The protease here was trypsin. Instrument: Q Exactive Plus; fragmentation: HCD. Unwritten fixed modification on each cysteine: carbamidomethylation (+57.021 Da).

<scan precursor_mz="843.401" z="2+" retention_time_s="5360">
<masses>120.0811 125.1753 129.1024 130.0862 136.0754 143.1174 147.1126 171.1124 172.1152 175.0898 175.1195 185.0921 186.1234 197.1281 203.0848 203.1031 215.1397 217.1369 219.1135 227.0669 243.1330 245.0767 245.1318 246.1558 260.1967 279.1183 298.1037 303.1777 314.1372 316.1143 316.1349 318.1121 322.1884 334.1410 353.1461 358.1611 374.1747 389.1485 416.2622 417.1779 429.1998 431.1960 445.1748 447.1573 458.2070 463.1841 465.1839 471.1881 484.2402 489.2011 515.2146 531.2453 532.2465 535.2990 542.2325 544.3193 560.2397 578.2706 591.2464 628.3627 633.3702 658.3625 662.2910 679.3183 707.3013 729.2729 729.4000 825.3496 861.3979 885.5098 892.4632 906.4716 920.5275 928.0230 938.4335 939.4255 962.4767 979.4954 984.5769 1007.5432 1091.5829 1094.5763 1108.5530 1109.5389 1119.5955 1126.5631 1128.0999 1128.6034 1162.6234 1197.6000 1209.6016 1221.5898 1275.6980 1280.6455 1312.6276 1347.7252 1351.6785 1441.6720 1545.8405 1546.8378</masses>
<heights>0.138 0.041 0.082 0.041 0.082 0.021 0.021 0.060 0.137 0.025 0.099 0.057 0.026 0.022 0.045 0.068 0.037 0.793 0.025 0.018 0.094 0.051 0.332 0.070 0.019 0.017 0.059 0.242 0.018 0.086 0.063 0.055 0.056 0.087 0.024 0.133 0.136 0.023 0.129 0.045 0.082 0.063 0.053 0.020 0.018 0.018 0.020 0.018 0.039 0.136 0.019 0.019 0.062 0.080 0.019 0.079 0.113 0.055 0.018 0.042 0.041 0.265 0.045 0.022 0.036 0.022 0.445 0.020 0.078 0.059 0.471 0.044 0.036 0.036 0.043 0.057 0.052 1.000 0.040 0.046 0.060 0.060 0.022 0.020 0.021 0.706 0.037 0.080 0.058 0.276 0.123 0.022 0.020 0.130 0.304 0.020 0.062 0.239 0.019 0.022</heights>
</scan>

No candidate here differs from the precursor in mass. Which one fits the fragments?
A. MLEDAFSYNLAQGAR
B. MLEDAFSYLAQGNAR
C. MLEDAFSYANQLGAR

C

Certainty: near certain, 99%
Peak identities:
* 120.0811 = Imm-F
* 136.0754 = Imm-Y
* 143.1174 = int. LG-CO
* 171.1124 = int. LG
* 175.1195 = y1
* 215.1397 = int. LE-CO
* 217.1369 = a2
* 219.1135 = int. AF
* 227.0669 = int. ED-H2O
* 243.1330 = int. LE
* 245.0767 = int. ED
* 245.1318 = b2
* 246.1558 = y2
* 298.1037 = int. EDA-H2O
* 303.1777 = y3
* 316.1143 = int. EDA
* 334.1410 = int. DAF
* 358.1611 = int. LED
* 374.1747 = b3
* 416.2622 = y4
* 429.1998 = int. LEDA
* 463.1841 = int. EDAF
* 471.1881 = b4-H2O
* 489.2011 = b4
* 532.2465 = a5
* 542.2325 = b5-H2O
* 544.3193 = y5
* 560.2397 = b5
* 658.3625 = y6
* 707.3013 = b6
* 729.4000 = y7
* 892.4632 = y8
* 962.4767 = y9-NH3
* 979.4954 = y9
* 1108.5530 = y10-H2O
* 1109.5389 = y10-NH3
* 1126.5631 = y10
* 1197.6000 = y11
* 1312.6276 = y12
* 1441.6720 = y13